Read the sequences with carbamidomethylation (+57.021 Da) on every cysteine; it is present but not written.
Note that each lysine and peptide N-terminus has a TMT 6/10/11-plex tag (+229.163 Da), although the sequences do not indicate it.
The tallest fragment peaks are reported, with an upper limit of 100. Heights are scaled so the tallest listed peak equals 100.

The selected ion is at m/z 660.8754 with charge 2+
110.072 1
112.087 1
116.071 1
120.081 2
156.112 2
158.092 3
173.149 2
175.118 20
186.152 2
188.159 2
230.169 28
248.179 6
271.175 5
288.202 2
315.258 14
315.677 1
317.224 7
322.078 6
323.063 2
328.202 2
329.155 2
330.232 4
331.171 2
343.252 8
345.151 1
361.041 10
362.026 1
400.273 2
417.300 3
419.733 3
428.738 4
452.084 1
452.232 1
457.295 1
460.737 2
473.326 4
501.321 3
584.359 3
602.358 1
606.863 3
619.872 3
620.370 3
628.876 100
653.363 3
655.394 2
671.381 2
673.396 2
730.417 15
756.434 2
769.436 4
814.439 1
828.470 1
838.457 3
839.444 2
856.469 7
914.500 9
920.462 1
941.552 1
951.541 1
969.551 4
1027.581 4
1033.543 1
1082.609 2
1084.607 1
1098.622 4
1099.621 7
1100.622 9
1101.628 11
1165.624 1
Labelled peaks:
175.118,y1
288.202,y2
602.358,y5
673.396,y6
343.252,b1
400.273,b2
501.321,b3
920.462,b7
1033.543,b8
158.092,y1-NH3
271.175,y2-NH3
756.434,y7-CH4SO
452.232,y8-H2O^2
914.500,y9-CH4SO
584.359,b4-CH4SO
655.394,b5-CH4SO
769.436,b6-CH4SO
856.469,b7-CH4SO
969.551,b8-CH4SO
315.258,a1
473.326,a3
628.876,prec-CH4SO^2
112.087,Imm-R-NH3
230.169,whole tag
Candidate: LGTM(+15.99)ANSIIR
Match probability: 99%
Could also be: none
Precursor mass error: -5.4 ppm
Taxon: Mus musculus
Order taken from the database: N6-S7

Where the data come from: Biological source: Mus musculus. Experimental condition: material: CD4+ T cell blasts; extract: streptavidin affinity purification; mixed: p110δ-AviTag vs control pull-down, unstimulated vs TCR-stimulated. Cleavage enzyme: trypsin. The spectra come from Q Exactive Plus, and fragmentation was by HCD.